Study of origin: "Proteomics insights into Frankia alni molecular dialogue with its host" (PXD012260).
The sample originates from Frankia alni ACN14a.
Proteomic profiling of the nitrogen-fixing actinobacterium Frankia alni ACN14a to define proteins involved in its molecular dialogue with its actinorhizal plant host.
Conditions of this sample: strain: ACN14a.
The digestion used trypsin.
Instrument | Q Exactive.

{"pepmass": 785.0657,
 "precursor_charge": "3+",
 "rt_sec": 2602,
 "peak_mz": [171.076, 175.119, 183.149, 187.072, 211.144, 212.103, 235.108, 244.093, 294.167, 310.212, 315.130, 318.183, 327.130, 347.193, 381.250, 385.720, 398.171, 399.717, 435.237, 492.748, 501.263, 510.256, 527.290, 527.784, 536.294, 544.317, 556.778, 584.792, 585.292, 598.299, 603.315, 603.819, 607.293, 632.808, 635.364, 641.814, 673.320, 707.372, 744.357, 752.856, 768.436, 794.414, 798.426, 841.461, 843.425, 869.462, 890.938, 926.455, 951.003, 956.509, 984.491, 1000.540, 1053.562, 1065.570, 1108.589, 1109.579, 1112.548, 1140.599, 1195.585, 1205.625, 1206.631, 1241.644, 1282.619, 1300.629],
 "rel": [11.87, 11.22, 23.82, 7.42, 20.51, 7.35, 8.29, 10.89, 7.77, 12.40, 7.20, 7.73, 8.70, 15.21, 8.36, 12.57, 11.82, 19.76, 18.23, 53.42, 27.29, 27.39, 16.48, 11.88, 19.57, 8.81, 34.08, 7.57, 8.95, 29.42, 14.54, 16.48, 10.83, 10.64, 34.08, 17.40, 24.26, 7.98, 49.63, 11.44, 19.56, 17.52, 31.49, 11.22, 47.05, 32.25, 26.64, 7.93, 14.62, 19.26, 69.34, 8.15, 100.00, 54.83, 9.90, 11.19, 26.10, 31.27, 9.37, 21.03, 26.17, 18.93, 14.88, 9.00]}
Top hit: HRLEVYADQTSPLVAYYAEK (prob. 0.99)
Modifications: none
Chemical formula: C107H161N27O33
Theoretical neutral mass: 2352.1750 Da
Precursor mass error: +0.1 ppm
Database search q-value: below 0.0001
Species: Frankia alni
Observed mass: 2352.175 Da
Fragment assignments:
347.193 → y3 +AEK
510.256 → y4 +Y
673.320 → y5 +Y
744.357 → y6 +A
843.425 → y7 +V
956.509 → y8 +L
1053.562 → y9 +P
1140.599 → y10 +S
1241.644 → y11 +T
294.167 → b2 +HR
536.294 → b4 +LE
635.364 → b5 +V
318.183 → b5++
798.426 → b6 +Y
399.717 → b6++
869.462 → b7 +A
435.237 → b7++
984.491 → b8 +D
492.748 → b8++
1112.548 → b9 +Q
556.778 → b9++
1300.629 → b11 +TS
1195.585 → b10-H2O
598.299 → b10-H2O++
1282.619 → b11-H2O
641.814 → b11-H2O++
183.149 → internal PL-CO
187.072 → internal AD
211.144 → internal PL
235.108 → internal YA
244.093 → internal DQ
310.212 → internal PLV
315.130 → internal ADQ
381.250 → internal PLVA
398.171 → internal AYY
544.317 → internal PLVAY
707.372 → internal PLVAYY